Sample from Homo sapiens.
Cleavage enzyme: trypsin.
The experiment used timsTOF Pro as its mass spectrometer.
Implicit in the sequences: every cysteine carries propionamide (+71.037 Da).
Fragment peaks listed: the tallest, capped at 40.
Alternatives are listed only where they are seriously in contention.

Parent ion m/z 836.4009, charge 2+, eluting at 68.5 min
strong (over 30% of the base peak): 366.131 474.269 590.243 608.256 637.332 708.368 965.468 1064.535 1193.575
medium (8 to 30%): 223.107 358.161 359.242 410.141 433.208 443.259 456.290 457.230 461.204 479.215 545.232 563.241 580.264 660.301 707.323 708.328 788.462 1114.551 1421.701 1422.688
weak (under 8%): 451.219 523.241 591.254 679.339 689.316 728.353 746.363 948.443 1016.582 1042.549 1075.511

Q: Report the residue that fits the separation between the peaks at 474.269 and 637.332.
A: For a gap of 163.063, the match is tyrosine (Y), with residue mass 163.063.

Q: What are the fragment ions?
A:
a2	223.107
internal DLE	358.161
y3	359.242
b3	366.131
a4	451.219
internal DLEV	457.230
b4-H2O	461.204
y4	474.269
b4	479.215
a5	580.264
b5-H2O	590.243
b5	608.256
y5	637.332
b6-H2O	689.316
b6	707.323
y6	708.368
y8-NH3	948.443
y8	965.468
y9	1064.535
y10	1193.575
y12	1421.701

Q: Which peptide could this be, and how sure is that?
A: SYDLEVEQAYDLAR
Confidence in the match: 99%
Lower-ranked matches: none close

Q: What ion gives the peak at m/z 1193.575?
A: The peak at m/z 1193.575 comes from y10, that is, the last 10 residues (EVEQAYDLAR), charge 1+.

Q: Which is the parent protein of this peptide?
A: Proteasome subunit beta type-5 (PSMB5, P28074), residues 203 to 216.

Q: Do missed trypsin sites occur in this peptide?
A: The peptide contains none.